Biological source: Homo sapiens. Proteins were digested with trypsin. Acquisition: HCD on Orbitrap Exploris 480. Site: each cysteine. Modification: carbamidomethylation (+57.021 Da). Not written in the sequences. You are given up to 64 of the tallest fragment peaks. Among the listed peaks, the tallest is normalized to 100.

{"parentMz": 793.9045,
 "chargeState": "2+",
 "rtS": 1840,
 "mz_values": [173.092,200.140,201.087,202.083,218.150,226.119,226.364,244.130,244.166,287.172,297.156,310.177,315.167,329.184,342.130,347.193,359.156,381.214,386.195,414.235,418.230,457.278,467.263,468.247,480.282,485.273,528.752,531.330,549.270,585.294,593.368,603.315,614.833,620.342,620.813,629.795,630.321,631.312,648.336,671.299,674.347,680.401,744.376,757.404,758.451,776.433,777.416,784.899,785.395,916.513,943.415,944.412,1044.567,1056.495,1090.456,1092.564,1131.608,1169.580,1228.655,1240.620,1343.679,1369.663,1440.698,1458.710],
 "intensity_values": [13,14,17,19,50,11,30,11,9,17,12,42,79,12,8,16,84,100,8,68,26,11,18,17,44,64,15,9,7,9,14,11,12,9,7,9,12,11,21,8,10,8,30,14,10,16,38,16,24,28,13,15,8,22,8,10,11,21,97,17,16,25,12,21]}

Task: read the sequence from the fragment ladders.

With a charge of 2+, the precursor at m/z 793.9045 amounts to 1585.794 Da as a neutral molecule.

y ions: C-terminus first, starting mass water plus a proton (19.018):
y2 218.150: +199.132 = maybe A + K; order not shown
y3 347.193: +129.043 = E
y4 418.230: +71.037 = A
y 916.513: +498.283 = a gap of unknown composition
y 1044.567: +128.054 = Q
y 1131.608: +87.041 = S
y 1228.655: +97.047 = P
y 1343.679: +115.024 = D
y 1458.710: +115.031 = D
From: last y ion; to: whole peptide (MH+); difference: 128.09 = K

b series read N-terminus first; origin at a proton (1.007):
b2 244.130: +243.123 = maybe D + K, or R + S; order not shown
b3 359.156: +115.026 = D
b 671.299: +312.143 = a gap of unknown composition
b 943.415: +272.116 = a gap of unknown composition
b 1056.495: +113.080 = L/I
b 1169.580: +113.085 = L/I
b 1240.620: +71.040 = A
b 1369.663: +129.043 = E
b 1440.698: +71.035 = A
What is left from the last b ion to MH+ less water: 128.09 = K

Partial sequence: KDDPSQ[272.116]LLAEAK. Read L as L or I.

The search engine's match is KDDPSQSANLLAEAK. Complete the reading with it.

SAN accounts for the 272.116 gap (calc. 272.112).
Whole peptide: calculated 1585.795 Da, measured 1585.794.

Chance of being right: 99%
What each peak is: y2 218.150 | y3 347.193 | y4 418.230 | y9 916.513 | y10 1044.567 | y11 1131.608 | y12 1228.655 | y12++ 614.833 | y13 1343.679 | y14 1458.710 | b2 244.130 | b3 359.156 | b6 671.299 | b9 943.415 | b10 1056.495 | b10++ 528.752 | b11 1169.580 | b11++ 585.294 | b12 1240.620 | b12++ 620.813 | b13 1369.663 | b14 1440.698 | y2-H2O 200.140 | y3-H2O 329.184 | b2-H2O 226.119 | b3-NH3 342.130 | precursor-H2O++ 784.899 | precursor-NH3++ 785.395 | internal-AE-CO 173.092 | internal-AE 201.087 | b9 isotope 944.412